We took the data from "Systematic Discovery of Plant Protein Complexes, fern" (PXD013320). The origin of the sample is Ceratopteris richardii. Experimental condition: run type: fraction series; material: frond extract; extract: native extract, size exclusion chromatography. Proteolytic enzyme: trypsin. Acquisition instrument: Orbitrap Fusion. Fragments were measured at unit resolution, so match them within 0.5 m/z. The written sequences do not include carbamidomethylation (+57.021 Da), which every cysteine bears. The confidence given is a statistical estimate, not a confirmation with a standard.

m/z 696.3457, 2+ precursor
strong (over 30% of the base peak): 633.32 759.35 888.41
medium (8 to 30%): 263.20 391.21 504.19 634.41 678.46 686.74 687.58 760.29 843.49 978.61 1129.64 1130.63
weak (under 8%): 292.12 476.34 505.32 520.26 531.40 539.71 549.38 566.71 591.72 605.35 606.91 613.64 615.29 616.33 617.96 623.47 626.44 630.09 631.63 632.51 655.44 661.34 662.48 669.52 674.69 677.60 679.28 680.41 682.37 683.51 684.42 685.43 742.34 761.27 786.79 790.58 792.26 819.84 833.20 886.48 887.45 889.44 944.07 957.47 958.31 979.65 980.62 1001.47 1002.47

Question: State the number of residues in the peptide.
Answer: Peptide length = 12 residues.

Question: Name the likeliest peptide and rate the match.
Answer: YQVIEPLNGDPF (prob. 0.99)

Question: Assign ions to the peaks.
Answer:
ion	m/z
y2	263.20
y5	549.38
y7	759.35
y8	888.41
y9	1001.47
b2	292.12
b3	391.21
b4	504.19
b5	633.32
b7	843.49
b8	957.47
b10	1129.64
y7-NH3	742.34
b5-H2O	615.29
b5-NH3	616.33
a4	476.34
a5	605.35
b4 13C	505.32
b5 13C	634.41
y7 13C	760.29
y8 13C	889.44
b8 13C	958.31
b10 13C	1130.63

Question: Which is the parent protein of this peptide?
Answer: Photosystem I reaction center subunit XI, chloroplastic (KP509_39G011800, A0A8T2PY43), residues 61 to 72 (shared; other genes: 1).

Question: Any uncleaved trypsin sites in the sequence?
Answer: None were missed.

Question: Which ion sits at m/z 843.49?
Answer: The peak at m/z 843.49 comes from b7, that is, the first 7 residues (YQVIEPL), charge 1+.